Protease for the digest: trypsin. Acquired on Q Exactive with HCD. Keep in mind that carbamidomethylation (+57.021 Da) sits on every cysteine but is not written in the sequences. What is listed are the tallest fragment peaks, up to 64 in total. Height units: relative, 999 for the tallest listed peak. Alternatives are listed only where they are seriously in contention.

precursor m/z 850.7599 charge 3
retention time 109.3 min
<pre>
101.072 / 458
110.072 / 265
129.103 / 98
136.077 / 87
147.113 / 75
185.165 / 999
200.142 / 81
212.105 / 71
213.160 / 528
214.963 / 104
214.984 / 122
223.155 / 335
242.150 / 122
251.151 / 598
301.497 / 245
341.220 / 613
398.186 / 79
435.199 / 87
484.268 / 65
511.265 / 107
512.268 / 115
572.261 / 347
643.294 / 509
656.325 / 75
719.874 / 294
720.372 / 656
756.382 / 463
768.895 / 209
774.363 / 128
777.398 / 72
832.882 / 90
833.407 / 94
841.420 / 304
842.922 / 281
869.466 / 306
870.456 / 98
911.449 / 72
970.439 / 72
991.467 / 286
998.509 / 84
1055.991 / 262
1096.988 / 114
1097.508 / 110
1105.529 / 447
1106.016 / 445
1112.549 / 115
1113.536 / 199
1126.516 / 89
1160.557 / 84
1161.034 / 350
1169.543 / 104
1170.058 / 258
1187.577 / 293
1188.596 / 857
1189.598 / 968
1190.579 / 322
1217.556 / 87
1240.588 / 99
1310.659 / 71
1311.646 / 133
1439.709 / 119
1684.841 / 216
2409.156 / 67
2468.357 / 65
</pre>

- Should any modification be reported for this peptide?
  No, nothing to report.

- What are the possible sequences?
  VLQVECHPYLAQNELIAHCQK
ID confidence: very high

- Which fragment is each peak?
  101.072 Imm-Q, 110.072 Imm-H, 129.103 y1-H2O, 136.077 Imm-Y, 147.113 y1, 185.165 a2, 213.160 b2, 242.150 int(LQ), 341.220 b3, 435.199 y3, 511.265 int(HPYL), 572.261 y4, 643.294 y5, 656.325 y11 2+, 719.874 b12 2+, 756.382 y6, 832.882 b14-NH3 2+, 841.420 b14 2+, 842.922 y14 2+, 869.466 y7, 911.449 y15 2+, 991.467 y16 2+, 998.509 y8, 1055.991 y17 2+, 1105.529 y18 2+, 1112.549 y9, 1126.516 b9, 1160.557 y19-H2O 2+, 1161.034 y19-NH3 2+, 1169.543 y19 2+, 1240.588 y10, 1310.659 b11, 1311.646 y11, 1684.841 y14

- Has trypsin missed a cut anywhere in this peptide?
  None.

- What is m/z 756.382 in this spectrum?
  m/z 756.382: y6, the last 6 residues (IAHCQK), charge 1+.

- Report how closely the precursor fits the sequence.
  Since the calculated m/z is 850.7579, the error works out to +2.3 ppm.

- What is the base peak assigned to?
  Peak m/z 185.165 -> a2: the first 2 residues (VL), charge 1+, minus CO.